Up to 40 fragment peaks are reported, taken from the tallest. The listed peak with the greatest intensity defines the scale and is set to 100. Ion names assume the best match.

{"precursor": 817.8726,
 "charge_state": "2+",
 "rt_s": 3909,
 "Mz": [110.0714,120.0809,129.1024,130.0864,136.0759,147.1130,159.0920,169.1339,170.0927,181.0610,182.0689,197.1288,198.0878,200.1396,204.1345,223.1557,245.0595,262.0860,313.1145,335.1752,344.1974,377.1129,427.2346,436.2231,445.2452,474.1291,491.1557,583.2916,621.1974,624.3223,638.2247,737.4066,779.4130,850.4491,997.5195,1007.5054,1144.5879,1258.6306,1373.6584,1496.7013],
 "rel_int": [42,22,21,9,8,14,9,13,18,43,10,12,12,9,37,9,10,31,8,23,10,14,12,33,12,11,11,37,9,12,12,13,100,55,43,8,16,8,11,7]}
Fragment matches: 147.1130 is y1 | 204.1345 is y2 | 335.1752 is y3 | 436.2231 is y4 | 583.2916 is y5 | 779.4130 is y7 | 850.4491 is y8 | 997.5195 is y9 | 1144.5879 is y10 | 1258.6306 is y11 | 1373.6584 is y12 | 262.0860 is b2 | 377.1129 is b3 | 491.1557 is b4 | 638.2247 is b5 | 129.1024 is y1-H2O | 130.0864 is y1-NH3 | 198.0878 is b2-CH4SO | 245.0595 is b2-NH3 | 313.1145 is b3-CH4SO | 474.1291 is b4-NH3 | 621.1974 is b5-NH3 | 169.1339 is PV-CO internal | 197.1288 is PV internal | 344.1974 is PVF internal | 445.2452 is PVFT internal | 120.0809 is immonium F
Assignment: NM[+15.9949]DNFFAPVFTMGK
ID confidence: high
Alternatives: none close
PTMs: oxidation on M2; Calculated mass: 1633.7269 Da; Error: +2.3 ppm; Bonds covered: 11 of 13; Precursor neutral mass: 1633.731 Da; Cleavage: one end was not made by the enzyme

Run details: The digesting enzyme was trypsin. Precursors were fragmented using HCD.